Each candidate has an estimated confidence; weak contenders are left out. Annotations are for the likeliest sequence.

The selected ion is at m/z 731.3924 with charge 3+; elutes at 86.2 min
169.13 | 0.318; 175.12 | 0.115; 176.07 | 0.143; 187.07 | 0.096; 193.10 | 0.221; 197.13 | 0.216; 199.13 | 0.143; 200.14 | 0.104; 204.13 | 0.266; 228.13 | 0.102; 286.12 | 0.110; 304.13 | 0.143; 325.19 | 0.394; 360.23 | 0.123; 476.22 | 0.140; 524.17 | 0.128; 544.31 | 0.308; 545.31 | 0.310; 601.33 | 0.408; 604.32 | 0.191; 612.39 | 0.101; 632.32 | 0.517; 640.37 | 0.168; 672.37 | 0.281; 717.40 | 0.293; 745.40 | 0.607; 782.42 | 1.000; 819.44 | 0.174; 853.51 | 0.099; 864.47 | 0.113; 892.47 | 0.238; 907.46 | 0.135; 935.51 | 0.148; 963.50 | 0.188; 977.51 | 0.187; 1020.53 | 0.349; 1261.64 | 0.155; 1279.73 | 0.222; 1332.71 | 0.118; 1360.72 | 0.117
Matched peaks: 176.07 is b1 | 286.12 is b2-H2O | 304.13 is b2 | 640.37 is y11++ | 853.51 is y7 | 1279.73 is y11
Putative peptide: (fo)-FQPVQVGEPTVEHTIEILK - toss-up
Observed mass: 2191.155 Da

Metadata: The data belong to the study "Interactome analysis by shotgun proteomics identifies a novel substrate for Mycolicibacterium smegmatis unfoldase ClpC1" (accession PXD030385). Source organism: Mycolicibacterium smegmatis MC2 155. Cleaved with trypsin. The peptides were measured on Q Exactive.